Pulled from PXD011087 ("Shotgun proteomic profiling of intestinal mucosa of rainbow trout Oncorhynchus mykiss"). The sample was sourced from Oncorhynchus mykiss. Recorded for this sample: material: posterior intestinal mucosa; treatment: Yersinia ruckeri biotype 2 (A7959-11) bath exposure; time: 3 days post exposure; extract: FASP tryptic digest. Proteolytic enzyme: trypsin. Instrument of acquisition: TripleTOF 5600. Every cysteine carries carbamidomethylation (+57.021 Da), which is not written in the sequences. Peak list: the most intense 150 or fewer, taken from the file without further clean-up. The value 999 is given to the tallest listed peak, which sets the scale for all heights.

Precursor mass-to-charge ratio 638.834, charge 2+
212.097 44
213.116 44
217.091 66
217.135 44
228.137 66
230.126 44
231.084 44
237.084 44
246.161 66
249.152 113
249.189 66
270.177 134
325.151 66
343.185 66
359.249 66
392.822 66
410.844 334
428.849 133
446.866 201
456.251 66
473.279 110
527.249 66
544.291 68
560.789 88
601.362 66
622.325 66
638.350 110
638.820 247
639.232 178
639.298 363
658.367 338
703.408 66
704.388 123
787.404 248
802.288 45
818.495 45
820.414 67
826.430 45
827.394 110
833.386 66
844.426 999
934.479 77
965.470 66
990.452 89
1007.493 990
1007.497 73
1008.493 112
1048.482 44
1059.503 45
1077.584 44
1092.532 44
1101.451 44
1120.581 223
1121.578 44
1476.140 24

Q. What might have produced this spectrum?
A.
1. GVLYGEGQNLAR | firm

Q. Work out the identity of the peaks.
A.
mz,ion
473.279,y4
658.367,y6
787.404,y7
844.426,y8
1007.493,y9
1120.581,y10
560.789,y10(2+)
270.177,b3
456.251,y4-17
826.430,y8-18
827.394,y8-17
990.452,y9-17
1008.493,y9+i
1121.578,y10+i

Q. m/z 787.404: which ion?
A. It is y7 at m/z 787.404: the last 7 residues (EGQNLAR), charge 1+.